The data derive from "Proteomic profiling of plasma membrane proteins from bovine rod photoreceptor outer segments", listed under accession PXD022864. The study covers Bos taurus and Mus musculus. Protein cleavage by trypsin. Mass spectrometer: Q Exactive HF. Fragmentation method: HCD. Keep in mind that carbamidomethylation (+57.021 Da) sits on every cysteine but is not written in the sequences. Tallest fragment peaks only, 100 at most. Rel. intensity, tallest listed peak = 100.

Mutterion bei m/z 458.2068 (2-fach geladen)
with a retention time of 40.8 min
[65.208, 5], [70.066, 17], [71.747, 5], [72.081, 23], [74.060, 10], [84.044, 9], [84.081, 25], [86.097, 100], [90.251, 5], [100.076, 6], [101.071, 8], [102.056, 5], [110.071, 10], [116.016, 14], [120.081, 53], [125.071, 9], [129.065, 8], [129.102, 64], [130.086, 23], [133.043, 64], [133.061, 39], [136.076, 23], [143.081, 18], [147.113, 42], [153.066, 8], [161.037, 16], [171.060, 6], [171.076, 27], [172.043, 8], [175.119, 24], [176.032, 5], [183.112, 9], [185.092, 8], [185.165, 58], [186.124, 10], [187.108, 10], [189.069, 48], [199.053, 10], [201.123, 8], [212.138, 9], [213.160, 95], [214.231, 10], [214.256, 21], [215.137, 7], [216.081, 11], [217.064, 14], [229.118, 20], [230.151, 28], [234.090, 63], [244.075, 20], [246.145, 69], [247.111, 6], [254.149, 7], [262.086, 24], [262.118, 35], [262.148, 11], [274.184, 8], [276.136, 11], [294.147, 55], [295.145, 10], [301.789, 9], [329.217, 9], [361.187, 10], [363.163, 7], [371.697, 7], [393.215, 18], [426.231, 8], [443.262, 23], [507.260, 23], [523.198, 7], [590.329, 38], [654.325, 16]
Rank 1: CTFNVM[Oxidation]K (near certain)
Mods: oxidation on M6; Mass error: +0.0 ppm; Matched intensity: 42%; Backbone bonds with an ion: 5 of 6; Organism: Mus musculus; Residues whose order the peaks leave open: C1-T2
What each peak is:
72.08 immonium V
74.06 immonium T
84.08 immonium K-NH3
120.08 immonium F
129.10 y1-H2O
130.09 y1-NH3
133.04 a1
147.11 y1
230.15 y2-CH4SO
234.09 a2
244.08 b2-H2O
262.09 b2
276.14 y2-H2O
294.15 y2
329.22 y3-CH4SO
361.19 internal-FNV
363.16 internal-TFN
393.22 y3
443.26 y4-CH4SO
507.26 y4
523.20 b4
590.33 y5-CH4SO
654.33 y5